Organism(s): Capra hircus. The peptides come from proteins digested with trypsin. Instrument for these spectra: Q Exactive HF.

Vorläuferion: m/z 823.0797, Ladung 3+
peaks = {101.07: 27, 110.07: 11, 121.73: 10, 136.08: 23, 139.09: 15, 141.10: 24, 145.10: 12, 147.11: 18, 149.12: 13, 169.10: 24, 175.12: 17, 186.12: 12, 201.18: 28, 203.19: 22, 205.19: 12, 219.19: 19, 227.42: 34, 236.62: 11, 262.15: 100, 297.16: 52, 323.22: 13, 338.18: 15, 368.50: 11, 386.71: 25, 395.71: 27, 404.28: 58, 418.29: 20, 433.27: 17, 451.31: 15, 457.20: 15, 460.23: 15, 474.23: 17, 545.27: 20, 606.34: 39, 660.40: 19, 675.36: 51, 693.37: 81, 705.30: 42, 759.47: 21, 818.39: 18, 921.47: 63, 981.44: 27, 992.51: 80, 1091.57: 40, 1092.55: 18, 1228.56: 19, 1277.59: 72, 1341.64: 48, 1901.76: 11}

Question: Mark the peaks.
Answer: immonium Q 101.07; immonium Y 136.08; internal PA-CO 141.10; internal PA 169.10; y(1) 175.12; y(2) 262.15; internal PAQ 297.16; b(1) 404.28; y(4)-NH3 457.20; y(4) 474.23; y(5) 545.27; b(3) 606.34; b(4)-H2O 675.36; b(4) 693.37; y(6) 705.30; y(7) 818.39; b(6) 921.47; y(8) 981.44; b(7) 992.51; b(8) 1091.57; y(11) 1277.59

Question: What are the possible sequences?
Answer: [iTRAQ8plex]-VSDSPMAVVPAQYIC[Carbamidomethyl]APDSR
Match probability: 0.99
Other possibilities: -

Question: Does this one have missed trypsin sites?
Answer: There are none.